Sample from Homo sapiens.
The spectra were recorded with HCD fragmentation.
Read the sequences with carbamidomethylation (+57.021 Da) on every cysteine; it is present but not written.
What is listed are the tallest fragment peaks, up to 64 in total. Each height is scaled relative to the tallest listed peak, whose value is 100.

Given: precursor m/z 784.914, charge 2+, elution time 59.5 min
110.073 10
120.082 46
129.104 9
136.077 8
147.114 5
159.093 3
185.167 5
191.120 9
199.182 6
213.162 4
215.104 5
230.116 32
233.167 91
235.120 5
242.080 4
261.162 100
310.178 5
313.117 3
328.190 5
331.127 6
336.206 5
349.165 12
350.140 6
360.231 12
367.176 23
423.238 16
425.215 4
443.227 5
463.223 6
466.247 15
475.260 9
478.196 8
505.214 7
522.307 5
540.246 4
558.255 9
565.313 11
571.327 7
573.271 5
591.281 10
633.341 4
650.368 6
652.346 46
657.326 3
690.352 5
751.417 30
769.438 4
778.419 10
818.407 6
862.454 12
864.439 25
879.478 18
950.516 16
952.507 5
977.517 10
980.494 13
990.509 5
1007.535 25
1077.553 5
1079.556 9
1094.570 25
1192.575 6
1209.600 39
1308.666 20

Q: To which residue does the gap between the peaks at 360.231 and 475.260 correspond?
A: The peaks are 115.029 apart, matching aspartate (D) with residue mass 115.027.

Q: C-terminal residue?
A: Asparagine, i.e. N.

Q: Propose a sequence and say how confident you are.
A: FLVDSGAQVSVVHPN, probability 0.99

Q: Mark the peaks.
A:
| m/z | ion |
|---|---|
| 261.162 | b2 |
| 233.167 | a2 |
| 652.346 | y6 |
| 120.082 | imm(F) |
| 1209.600 | y12 |
| 230.116 | y2 |
| 751.417 | y7 |
| 1007.535 | y10 |
| 1094.570 | y11 |
| 367.176 | y3 |
| 1308.666 | y13 |
| 879.478 | y8 |
| 950.516 | y9 |
| 423.238 | SVVH internal |
| 466.247 | y4 |
| 349.165 | y3-H2O |
| 360.231 | b3 |
| 862.454 | y8-NH3 |
| 565.313 | y5 |
| 110.073 | imm(H) |
| 475.260 | b4 |
| 331.127 | DSGA internal |
| 1192.575 | y12-NH3 |
| 818.407 | b8 |
| 336.206 | VVH internal |
| 990.509 | y10-NH3 |
| 215.104 | VD internal |
| 328.190 | LVD internal |
| 235.120 | HP internal |
| 690.352 | b7 |
| 185.167 | LV-CO internal |
| 1077.553 | y11-NH3 |
| 213.162 | LV internal |

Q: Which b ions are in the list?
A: b2, b3, b4, b7 and b8.

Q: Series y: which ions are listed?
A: y2, y3, y4, y5, y6, y7, y8, y9, y10, y11, y12 and y13.